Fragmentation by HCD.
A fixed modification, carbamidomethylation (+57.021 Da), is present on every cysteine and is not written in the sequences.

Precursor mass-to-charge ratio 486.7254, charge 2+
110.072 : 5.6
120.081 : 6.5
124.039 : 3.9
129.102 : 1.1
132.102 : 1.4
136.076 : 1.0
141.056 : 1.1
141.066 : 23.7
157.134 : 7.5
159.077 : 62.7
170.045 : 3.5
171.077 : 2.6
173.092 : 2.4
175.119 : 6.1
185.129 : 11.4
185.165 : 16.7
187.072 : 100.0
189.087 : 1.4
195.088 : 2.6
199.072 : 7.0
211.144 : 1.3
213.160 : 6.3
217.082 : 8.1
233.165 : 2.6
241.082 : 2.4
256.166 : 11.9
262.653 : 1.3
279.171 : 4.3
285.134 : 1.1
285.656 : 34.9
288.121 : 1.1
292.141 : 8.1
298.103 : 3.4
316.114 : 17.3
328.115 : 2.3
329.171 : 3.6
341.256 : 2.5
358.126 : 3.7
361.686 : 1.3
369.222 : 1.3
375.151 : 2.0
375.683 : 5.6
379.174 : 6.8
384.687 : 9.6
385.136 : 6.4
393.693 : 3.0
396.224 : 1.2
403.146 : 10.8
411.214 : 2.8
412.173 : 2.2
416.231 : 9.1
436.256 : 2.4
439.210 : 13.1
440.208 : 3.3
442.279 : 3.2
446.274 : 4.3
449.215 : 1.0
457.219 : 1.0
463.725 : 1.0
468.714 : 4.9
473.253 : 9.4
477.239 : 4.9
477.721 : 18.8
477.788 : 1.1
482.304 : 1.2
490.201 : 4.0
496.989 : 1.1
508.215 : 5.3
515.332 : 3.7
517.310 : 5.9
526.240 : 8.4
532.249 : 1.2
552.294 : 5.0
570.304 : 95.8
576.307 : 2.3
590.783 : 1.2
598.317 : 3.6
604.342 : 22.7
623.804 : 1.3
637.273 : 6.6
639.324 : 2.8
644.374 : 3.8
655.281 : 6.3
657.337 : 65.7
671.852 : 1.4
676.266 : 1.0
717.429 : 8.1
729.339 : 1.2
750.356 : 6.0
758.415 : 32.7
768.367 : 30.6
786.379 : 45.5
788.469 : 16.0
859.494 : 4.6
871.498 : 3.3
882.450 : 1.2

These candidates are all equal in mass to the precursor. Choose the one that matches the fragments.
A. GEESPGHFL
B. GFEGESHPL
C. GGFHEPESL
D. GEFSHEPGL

A = GEESPGHFL. For the b and y ions, the match counts are 13 for A, 3 for B, 1 for C and 4 for D.

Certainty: 0.99
Ion assignments: 132.102 y1; 279.171 y2; 416.231 y3; 473.253 y4; 570.304 y5; 285.656 y5++; 657.337 y6; 329.171 y6++; 786.379 y7; 393.693 y7++; 187.072 b2; 316.114 b3; 403.146 b4; 639.324 y6-H2O; 768.367 y7-H2O; 384.687 y7-H2O++; 298.103 b3-H2O; 385.136 b4-H2O; 676.266 b7-H2O; 412.173 b8-H2O++; 159.077 a2; 288.121 a3; 375.151 a4; 477.721 p-H2O++; 189.087 int ES-CO; 195.088 int GH; 199.072 int ES-H2O; 217.082 int ES; 285.134 int HF; 292.141 int PGH; 379.174 int SPGH; 439.210 int PGHF; 110.072 imm. H; 120.081 imm. F